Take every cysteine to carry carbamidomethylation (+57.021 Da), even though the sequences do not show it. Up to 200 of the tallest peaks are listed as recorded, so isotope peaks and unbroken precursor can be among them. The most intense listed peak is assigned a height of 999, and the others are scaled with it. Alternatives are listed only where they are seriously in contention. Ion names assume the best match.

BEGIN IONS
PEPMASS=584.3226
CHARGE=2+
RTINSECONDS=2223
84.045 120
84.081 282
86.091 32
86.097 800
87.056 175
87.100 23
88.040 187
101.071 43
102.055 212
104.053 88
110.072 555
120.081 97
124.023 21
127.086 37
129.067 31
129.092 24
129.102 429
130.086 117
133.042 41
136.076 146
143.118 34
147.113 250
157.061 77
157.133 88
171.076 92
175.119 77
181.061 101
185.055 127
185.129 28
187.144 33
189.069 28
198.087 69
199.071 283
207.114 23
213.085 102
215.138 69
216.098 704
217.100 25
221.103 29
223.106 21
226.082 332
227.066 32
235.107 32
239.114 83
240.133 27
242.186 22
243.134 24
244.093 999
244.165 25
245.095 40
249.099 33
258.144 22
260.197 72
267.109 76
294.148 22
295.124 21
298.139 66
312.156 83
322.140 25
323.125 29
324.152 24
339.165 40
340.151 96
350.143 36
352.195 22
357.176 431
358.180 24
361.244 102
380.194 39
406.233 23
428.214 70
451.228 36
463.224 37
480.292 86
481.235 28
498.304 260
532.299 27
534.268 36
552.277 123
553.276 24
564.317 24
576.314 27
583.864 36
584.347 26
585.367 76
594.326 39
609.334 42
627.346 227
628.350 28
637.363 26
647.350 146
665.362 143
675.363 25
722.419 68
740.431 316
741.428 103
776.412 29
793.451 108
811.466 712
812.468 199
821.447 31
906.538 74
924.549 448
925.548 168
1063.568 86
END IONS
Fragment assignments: [(147.113, "y1"), (260.197, "y2"), (361.244, "y3"), (498.304, "y4"), (627.346, "y5"), (740.431, "y6"), (811.466, "y7"), (406.233, "y7 2+"), (924.549, "y8"), (244.093, "b2"), (357.176, "b3"), (428.214, "b4"), (129.102, "y1-H2O"), (130.086, "y1-NH3"), (242.186, "y2-H2O"), (480.292, "y4-H2O"), (609.334, "y5-H2O"), (722.419, "y6-H2O"), (793.451, "y7-H2O"), (906.538, "y8-H2O"), (226.082, "b2-H2O"), (227.066, "b2-NH3"), (339.165, "b3-H2O"), (340.151, "b3-NH3"), (87.056, "a1"), (216.098, "a2"), (157.133, "internal LA-CO"), (185.129, "internal LA"), (187.144, "internal TL-CO"), (215.138, "internal TL"), (221.103, "internal HT-H2O"), (239.114, "internal HT"), (243.134, "internal EL"), (249.099, "internal EH-H2O"), (267.109, "internal EH"), (352.195, "internal HTL"), (380.194, "internal LEH"), (451.228, "internal ALEH"), (84.045, "immonium E-H2O"), (84.081, "immonium K-NH3"), (86.097, "immonium L/I"), (102.055, "immonium E"), (110.072, "immonium H"), (87.100, "immonium L/I M+1"), (217.100, "a2 M+1"), (245.095, "b2 M+1"), (358.180, "b3 M+1"), (628.350, "y5 M+1"), (741.428, "y6 M+1"), (812.468, "y7 M+1"), (925.548, "y8 M+1")]
Putative peptide: NELALEHTLK
Est. probability: 0.99
Mods: none
Theoretical neutral mass: 1166.6295 Da
Precursor error: +0.9 ppm
Bonds covered: 8 of 9

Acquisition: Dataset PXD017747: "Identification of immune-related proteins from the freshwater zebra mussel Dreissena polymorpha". Taxonomy: Dreissena polymorpha. Hemolymph centrifuged into hemocytes (Tri-reagent extraction) and plasma (acetone precipitation); short SDS-PAGE migration, single band, trypsin digestion; nanoLC C18 90 min gradient, Q Exactive HF data-dependent Top20, spectral counting. The digesting enzyme was trypsin. Spectrometer: Q Exactive HF.